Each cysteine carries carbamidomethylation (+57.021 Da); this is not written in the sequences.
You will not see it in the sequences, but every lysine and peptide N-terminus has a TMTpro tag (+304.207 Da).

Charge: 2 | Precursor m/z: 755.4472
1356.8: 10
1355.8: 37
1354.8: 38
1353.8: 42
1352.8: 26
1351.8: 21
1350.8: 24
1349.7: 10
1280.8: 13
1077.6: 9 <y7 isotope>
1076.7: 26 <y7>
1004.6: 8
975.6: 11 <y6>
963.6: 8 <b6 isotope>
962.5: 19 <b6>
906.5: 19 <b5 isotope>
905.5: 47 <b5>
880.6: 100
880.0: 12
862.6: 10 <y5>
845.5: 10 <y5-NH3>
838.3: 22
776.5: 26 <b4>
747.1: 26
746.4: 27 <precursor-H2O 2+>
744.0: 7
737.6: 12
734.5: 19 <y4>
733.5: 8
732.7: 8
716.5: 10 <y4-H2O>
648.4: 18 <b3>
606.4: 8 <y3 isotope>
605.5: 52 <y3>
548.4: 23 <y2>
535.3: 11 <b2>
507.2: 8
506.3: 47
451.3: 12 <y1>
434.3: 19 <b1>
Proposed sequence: ETLQEGPK
Match confidence: 0.99
Modifications: only the fixed ones
Calculated mass: 1508.8696 Da
Mass error: +6.8 ppm
Share of listed intensity explained: 44%
Bonds covered: 7 of 7
Precursor neutral mass: 1508.880 Da

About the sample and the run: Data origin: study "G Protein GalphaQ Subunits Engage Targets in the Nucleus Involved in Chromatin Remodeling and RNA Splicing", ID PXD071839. Biological source: Homo sapiens. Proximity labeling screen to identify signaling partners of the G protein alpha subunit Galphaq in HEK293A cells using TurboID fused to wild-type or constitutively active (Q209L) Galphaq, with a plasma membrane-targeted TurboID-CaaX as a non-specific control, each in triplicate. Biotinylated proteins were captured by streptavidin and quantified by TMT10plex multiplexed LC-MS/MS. Sample details: strain: HEK293A; material: cells; extract: streptavidin pulldown of biotinylated proteins; multiplexed conditions: Galphaq(Q209L)-TurboID, Galphaq(wild type)-TurboID, TurboID-CaaX control. The protease here was trypsin. The mass spectrometer used was Orbitrap Fusion, with CID as the fragmentation method. The fragment scans are low resolution (about ±0.5 m/z).